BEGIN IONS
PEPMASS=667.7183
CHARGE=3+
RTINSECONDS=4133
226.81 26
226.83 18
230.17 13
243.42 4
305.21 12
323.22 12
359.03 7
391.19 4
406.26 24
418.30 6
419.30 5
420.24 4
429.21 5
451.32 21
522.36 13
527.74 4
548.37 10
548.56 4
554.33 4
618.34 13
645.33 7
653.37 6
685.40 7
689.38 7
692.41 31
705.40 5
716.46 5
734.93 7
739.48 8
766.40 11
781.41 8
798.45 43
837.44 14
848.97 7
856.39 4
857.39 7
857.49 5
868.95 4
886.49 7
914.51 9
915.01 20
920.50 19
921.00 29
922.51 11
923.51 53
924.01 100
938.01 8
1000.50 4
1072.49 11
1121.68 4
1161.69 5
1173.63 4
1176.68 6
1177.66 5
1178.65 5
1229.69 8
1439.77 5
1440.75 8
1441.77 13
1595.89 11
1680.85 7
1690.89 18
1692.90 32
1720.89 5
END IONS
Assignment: (tmtpro)-TPDYVK(tmtpro)GVMNLR
Certainty: 0.99
Competing matches: none
Modified residues: a TMTpro tag on the N-terminus and a TMTpro tag on K6; Molecular formula: C77[13C]14H151N19[15N]4O24S; Monoisotopic mass: 2000.1374 Da; Precursor mass error: -2.2 ppm; Explained intensity: 22%; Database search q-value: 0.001; Order not shown by the fragments: P2-D3, M9-N10, L11-R12
What each peak is:
* 689.38 = y6
* 1121.68 = y7 +K(tmtpro)
* 692.41 = y9²⁺ +YV
* 1595.89 = y11 +PD
* 798.45 = y11²⁺
* 406.26 = b1 +(tmtpro)-T
* 618.34 = b3 +PD
* 781.41 = b4 +Y
* 685.40 = b7²⁺ +VK(tmtpro)G
* 734.93 = b8²⁺ +V
* 857.49 = b10²⁺ +MN
* 848.97 = b10-NH3²⁺
* 305.21 = tag ion

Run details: Sample source (organism): Bdellovibrio bacteriovorus HD100. Conditions of this sample: strain: HD100 and K-12 MG1655; material: cell pellet; genotype: wild type; medium: Ca/HEPES buffer. Protein digestion was performed with trypsin. Spectrometer: Orbitrap Fusion Lumos.